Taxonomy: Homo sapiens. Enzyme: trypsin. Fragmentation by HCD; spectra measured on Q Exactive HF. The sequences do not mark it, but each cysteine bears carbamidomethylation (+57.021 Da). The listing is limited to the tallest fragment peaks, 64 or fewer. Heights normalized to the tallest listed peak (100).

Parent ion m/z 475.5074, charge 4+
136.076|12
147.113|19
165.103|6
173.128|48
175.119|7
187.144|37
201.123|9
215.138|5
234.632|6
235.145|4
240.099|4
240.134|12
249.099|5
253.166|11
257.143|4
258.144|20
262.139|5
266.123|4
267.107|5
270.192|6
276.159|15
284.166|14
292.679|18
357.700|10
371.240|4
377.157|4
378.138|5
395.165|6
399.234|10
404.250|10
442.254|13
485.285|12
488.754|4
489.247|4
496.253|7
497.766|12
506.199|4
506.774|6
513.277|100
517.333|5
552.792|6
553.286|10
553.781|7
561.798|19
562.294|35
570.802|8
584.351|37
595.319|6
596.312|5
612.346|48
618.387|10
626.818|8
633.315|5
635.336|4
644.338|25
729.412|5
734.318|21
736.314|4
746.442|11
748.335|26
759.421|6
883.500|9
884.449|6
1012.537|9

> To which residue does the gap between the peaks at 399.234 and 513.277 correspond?
A difference of 114.043 is observed; it matches asparagine (N), residue mass 114.043.

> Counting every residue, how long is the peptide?
Number of residues: 15.

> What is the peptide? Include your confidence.
LRENVFQEHQTLKEK (very high)

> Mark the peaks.
y1 at 147.11 | int(TL-CO) at 187.14 | int(TL) at 215.14 | int(EH-H2O) at 249.10 | b2-NH3 at 253.17 | b4++ at 257.14 | y2-H2O at 258.14 | int(HQ) at 266.12 | int(EH) at 267.11 | b2 at 270.19 | a3 at 371.24 | int(QEH-H2O) at 377.16 | int(QEH) at 395.17 | b3 at 399.23 | y3 at 404.25 | y7++ at 442.25 | a4 at 485.29 | int(NVFQ) at 489.25 | b4-NH3 at 496.25 | y8-H2O++ at 497.77 | y8++ at 506.77 | b4 at 513.28 | y4 at 517.33 | y9-H2O++ at 561.80 | y9-NH3++ at 562.29 | y9++ at 570.80 | a5 at 584.35 | b5-NH3 at 595.32 | b5 at 612.35 | y5 at 618.39 | y10-H2O++ at 635.34 | y10++ at 644.34 | y6-NH3 at 729.41 | y6 at 746.44 | b6 at 759.42 | y7 at 883.50 | y8 at 1012.54

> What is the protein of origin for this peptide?
Src substrate cortactin (CTTN, Q14247), residues 58 to 72.

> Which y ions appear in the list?
y1, y3, y4, y5, y6, y7, y8, y9 and y10.

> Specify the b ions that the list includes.
b2, b3, b4, b5 and b6.